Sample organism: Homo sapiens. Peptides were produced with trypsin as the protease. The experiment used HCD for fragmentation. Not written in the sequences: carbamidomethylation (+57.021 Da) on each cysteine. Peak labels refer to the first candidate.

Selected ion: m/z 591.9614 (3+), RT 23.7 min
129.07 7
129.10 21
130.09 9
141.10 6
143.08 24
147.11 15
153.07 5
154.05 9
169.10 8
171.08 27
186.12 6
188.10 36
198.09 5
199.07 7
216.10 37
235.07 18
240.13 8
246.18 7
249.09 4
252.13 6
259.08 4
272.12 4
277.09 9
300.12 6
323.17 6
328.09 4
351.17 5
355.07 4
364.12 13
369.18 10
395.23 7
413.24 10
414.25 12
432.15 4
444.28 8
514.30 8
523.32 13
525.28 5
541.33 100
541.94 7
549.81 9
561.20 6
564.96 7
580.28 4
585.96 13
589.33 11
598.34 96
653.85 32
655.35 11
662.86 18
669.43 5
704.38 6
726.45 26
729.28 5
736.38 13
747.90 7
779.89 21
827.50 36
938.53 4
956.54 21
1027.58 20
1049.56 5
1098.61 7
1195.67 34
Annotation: 129.10 [y1-H2O] | 130.09 [y1-NH3] | 141.10 [int PA-CO] | 143.08 [int AA] | 147.11 [y1] | 169.10 [int PA] | 186.12 [int GK] | 188.10 [a2] | 198.09 [b2-H2O] | 199.07 [b2-NH3] | 216.10 [b2] | 235.07 [int SM(ox)] | 240.13 [int PAA] | 246.18 [y2] | 249.09 [int M(ox)E-CO] | 259.08 [int M(ox)E-H2O] | 272.12 [int AAE] | 277.09 [int M(ox)E] | 364.12 [int SM(ox)E] | 369.18 [int EPAA] | 395.23 [int PPTV] | 414.25 [y8^2+] | 432.15 [b4-H2O] | 444.28 [y4] | 514.30 [y10^2+] | 523.32 [y5-H2O] | 541.33 [y5] | 549.81 [y11^2+] | 561.20 [b5-H2O] | 585.96 [parent-H2O^3+] | 589.33 [y12-H2O^2+] | 598.34 [y12^2+] | 653.85 [y13-H2O^2+] | 662.86 [y13^2+] | 669.43 [y6] | 704.38 [y14-CH4SO^2+] | 726.45 [y7] | 729.28 [b7-H2O] | 736.38 [y14^2+] | 747.90 [y15-CH4SO^2+] | 779.89 [y15^2+] | 827.50 [y8] | 938.53 [y9-H2O] | 956.54 [y9] | 1027.58 [y10] | 1098.61 [y11] | 1195.67 [y12]
Putative IDs:
1) NTSM(ox)EPAAETGKPPTVK | confident
Elemental formula: C74H124N20O28S; Monoisotopic mass: 1772.8615 Da; Mass error: +0.5 ppm; Backbone bonds with an ion: 14 of 16; Protein: Uncharacterized protein C4orf17 (C4orf17, Q53FE4); Position in protein: 234-250; Neutral mass: 1772.862 Da